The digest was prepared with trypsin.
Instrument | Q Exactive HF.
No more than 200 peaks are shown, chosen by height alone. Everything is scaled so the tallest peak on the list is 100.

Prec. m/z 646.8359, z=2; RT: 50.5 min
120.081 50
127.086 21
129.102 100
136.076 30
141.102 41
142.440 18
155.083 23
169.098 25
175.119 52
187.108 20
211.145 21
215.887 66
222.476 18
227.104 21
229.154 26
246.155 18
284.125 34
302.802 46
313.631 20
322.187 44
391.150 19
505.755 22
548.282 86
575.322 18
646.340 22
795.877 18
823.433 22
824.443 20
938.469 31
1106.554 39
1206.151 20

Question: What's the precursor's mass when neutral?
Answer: 1291.657 Da, the result of (m/z minus 1.00728) times 2.

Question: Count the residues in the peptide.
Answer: It has 11 residues.

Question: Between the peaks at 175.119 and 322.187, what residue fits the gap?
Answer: The separation is 147.068, consistent with phenylalanine (F) at residue mass 147.068.

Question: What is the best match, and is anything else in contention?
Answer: VSPADFKPEFR, probability 0.99

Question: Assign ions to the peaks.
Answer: y4 (548.28) | y1 (175.12) | F immonium (120.08) | y2 (322.19) | y9 (1106.55) | internal PAD (284.13) | y7 (938.47) | b2-H2O (169.10) | b2 (187.11)

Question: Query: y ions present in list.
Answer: y1, y2, y4, y7 and y9.

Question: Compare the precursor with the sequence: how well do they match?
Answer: Calculated m/z 646.8353 implies an error of +0.9 ppm.

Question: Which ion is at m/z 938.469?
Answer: The m/z 938.469 peak is y7, meaning the last 7 residues (DFKPEFR), charge 1+.